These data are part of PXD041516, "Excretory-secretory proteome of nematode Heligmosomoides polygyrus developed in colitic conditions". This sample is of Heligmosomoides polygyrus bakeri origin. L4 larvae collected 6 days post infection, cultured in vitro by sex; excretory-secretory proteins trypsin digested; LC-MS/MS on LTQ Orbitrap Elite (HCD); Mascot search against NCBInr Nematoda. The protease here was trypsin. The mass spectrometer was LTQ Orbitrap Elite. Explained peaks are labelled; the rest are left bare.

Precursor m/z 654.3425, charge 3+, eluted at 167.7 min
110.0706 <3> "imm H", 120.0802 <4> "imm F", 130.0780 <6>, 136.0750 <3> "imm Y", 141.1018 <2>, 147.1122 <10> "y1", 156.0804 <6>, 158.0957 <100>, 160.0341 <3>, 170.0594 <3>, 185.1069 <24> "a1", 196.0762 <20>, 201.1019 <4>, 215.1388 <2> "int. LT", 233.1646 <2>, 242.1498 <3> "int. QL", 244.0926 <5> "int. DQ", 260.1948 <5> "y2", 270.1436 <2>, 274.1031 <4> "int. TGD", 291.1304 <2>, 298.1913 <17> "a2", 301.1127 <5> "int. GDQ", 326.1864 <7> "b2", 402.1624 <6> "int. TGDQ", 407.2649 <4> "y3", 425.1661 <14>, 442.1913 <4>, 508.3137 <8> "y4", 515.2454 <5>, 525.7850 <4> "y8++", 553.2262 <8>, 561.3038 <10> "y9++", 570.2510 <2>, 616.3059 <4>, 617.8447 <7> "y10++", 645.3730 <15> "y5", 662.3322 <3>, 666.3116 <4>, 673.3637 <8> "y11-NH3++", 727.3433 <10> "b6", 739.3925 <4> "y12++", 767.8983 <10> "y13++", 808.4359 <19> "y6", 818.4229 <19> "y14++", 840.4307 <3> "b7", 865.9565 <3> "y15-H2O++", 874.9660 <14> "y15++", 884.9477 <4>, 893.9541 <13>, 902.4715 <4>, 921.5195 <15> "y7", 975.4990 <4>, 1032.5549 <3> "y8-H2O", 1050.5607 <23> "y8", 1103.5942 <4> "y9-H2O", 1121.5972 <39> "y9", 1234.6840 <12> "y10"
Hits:
* [+26.0157]-WLTGDQLAELYHTFIK (0.85)
Modified residues: an acetaldehyde adduct on the N-terminus; Monoisotopic mass: 1960.0094 Da; Bond coverage: 14 of 15; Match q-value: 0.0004; Precursor neutral mass: 1960.006 Da